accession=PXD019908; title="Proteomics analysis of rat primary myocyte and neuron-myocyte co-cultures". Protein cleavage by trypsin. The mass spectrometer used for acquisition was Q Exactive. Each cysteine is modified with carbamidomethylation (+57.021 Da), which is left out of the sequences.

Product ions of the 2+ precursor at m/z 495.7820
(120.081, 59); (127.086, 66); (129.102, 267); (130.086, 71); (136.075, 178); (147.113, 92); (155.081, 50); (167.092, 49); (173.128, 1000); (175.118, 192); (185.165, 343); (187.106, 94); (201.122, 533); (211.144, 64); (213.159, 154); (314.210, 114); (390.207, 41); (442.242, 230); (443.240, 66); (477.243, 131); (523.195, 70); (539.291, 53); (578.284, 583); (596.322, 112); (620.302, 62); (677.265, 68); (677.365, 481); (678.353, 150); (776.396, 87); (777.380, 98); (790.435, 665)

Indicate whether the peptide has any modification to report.
No, there is none to report.

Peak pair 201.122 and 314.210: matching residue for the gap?
The residue mass of leucine or isoleucine (L/I) is 113.084, which matches the gap of 113.088.

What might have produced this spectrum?
TVIVTSSQR
Conf.: 0.99

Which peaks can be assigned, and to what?
  173.128 a2
  790.435 y7
  578.284 y5
  201.122 b2
  677.365 y6
  185.165 int(VI-CO)
  175.118 y1
  213.159 int(VI)
  477.243 y4
  314.210 b3
  390.207 y3

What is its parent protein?
Phosphoenolpyruvate carboxykinase [GTP], mitochondrial (Pck2, F1LQJ7), residues 136 to 144; the same sequence is also encoded elsewhere (other genes: 1).

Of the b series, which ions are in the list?
b2 and b3.